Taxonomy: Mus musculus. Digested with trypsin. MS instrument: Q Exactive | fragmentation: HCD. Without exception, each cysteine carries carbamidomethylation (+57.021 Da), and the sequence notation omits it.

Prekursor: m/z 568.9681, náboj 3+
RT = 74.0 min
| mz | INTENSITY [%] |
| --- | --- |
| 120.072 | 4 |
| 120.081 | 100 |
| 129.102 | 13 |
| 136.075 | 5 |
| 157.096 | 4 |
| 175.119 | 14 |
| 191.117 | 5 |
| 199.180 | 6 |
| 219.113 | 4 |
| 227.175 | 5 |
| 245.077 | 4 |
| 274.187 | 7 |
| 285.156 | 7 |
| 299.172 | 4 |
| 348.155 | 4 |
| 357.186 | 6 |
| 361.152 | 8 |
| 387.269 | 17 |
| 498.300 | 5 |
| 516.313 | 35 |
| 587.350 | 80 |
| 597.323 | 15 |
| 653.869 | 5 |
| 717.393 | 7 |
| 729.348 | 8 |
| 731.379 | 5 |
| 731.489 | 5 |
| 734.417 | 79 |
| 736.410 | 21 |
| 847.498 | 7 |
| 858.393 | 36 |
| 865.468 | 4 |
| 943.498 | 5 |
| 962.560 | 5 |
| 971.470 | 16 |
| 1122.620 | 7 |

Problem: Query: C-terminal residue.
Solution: Arginine (R)

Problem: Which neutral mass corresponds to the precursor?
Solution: (m/z − 1.00728) × 3 = 1703.882 Da.

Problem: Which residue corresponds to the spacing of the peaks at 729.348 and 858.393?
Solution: The residue mass of glutamate (E) is 129.043, which matches the gap of 129.045.

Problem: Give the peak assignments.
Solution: 175.119 -> y1 +R, 274.187 -> y2 +V, 387.269 -> y3 +I, 516.313 -> y4 +E, 587.350 -> y5 +A, 734.417 -> y6 +F, 847.498 -> y7 +L, 357.186 -> b2 +NK[GG], 729.348 -> b6, 858.393 -> b7 +E, 971.470 -> b8 +L, 498.300 -> y4-H2O, 717.393 -> y6-NH3, 191.117 -> FA-CO internal, 219.113 -> FA internal, 245.077 -> DE internal, 348.155 -> FAE internal, 120.081 -> immonium F

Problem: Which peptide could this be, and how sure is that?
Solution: NK[GG]ASVDELFAEIVR
Reliability: confident, 99%

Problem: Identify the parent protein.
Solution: Ras-related protein Rap-2b (Rap2b, P61226), residues 149 to 162.

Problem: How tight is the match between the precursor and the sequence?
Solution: The m/z should be 568.9687 in theory, so the error is -1.0 ppm.

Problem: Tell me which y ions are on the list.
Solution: y1, y2, y3, y4, y5, y6 and y7.